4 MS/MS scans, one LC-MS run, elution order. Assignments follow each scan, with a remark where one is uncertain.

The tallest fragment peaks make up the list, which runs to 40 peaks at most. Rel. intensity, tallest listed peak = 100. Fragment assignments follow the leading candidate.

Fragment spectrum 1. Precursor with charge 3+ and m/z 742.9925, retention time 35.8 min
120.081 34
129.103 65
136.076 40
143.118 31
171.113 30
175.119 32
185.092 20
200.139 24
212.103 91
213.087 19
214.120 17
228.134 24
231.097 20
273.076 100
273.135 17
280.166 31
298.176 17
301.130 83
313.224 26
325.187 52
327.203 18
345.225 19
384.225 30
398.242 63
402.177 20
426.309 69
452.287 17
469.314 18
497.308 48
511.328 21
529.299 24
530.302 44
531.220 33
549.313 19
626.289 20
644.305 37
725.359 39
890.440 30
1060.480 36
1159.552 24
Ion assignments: 136.076 Y immonium; 120.081 F immonium; 175.119 y1+; 890.440 y7+; 549.313 y4+
Suggested sequence: ASTEVDGEHYM(ox)TPEDFVQR (0.50)

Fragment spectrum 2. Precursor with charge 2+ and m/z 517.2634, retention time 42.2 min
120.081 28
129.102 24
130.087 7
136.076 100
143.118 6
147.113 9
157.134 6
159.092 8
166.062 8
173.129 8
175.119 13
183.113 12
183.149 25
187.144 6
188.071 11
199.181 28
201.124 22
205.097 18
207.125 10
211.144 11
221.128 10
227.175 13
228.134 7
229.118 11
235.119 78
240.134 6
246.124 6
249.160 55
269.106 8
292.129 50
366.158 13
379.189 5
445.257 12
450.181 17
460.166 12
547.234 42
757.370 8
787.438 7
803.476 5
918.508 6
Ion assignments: 136.076 Y immonium; 249.160 a2+; 547.234 y4+; 450.181 y3+; 366.158 int(PHM); 445.257 int(PLPH); 757.370 y6+; 379.189 y6++
Suggested sequence: IYPLPHMY (0.50)

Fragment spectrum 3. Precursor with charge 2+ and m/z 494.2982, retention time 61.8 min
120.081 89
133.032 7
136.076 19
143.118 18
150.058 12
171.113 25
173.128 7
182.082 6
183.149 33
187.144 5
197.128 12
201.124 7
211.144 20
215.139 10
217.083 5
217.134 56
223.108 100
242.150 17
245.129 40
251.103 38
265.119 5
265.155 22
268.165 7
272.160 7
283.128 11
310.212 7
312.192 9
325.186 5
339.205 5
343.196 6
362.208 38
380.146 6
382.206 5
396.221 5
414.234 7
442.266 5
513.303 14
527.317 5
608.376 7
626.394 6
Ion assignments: 120.081 F immonium; 362.208 y3+; 171.113 b2+; 265.155 y2+; 143.118 a2+; 242.150 b3+; 513.303 b6+; 608.376 b7-H2O+; 272.160 int(LTG); 268.165 int(GLP); 343.196 int(ALTG)
Suggested sequence: VAALTGLPFV (0.98)

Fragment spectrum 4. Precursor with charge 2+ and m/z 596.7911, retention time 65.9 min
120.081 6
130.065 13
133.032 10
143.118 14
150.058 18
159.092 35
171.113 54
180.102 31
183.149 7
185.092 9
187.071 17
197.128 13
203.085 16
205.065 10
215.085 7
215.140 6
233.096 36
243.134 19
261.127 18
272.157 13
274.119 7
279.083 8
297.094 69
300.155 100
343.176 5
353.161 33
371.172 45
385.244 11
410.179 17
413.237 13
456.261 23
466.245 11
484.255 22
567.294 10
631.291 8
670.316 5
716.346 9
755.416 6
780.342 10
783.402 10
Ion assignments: 300.155 b3+; 297.094 y2+; 171.113 b2+; 371.172 int(PSW); 233.096 y2-CH4SO+; 159.092 W immonium; 353.161 int(PSW-H2O); 484.255 int(LPSW); 243.134 int(EL); 150.058 y1+; 261.127 int(IM(ox)); 410.179 y3+; 187.071 int(GE); 143.118 a2+; 413.237 b4+; 272.157 a3+; 385.244 a4+; 780.342 y6+; 783.402 b7+; 716.346 y6-CH4SO+; 185.092 int(PS); 631.291 int(PSWIM(ox)); 279.083 y2-H2O+; 274.119 int(SW); 215.140 int(EL-CO)
Suggested sequence: LGELPSWIM(ox)M (0.98)

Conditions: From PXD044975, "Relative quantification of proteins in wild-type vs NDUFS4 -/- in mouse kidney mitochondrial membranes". Sample source (organism): Mus musculus. The study examines how loss of complex I subunit NDUFS4, in a mouse model of Leigh syndrome, affects complex I structure, assembly and function. This dataset gives label-free relative quantification of proteins in kidney mitochondrial membranes from wild-type and ndufs4 knockout littermates, with repeated injections of one sample per genotype. Kidney mitochondrial membranes (20 µg) digested with trypsin in 0.5% deoxycholate for 48 h; deoxycholate removed by ethyl acetate extraction; nano C18 reverse-phase LC, 84 min gradient; Q Exactive Plus, HCD top-10 DDA, label-free. Recorded for this sample: material: kidney mitochondrial membranes; genotype: Ndufs4 knockout (-/-); health: Leigh syndrome model; time: age 4-5 weeks. Digestion was done with trypsin. Peptides were fragmented with HCD.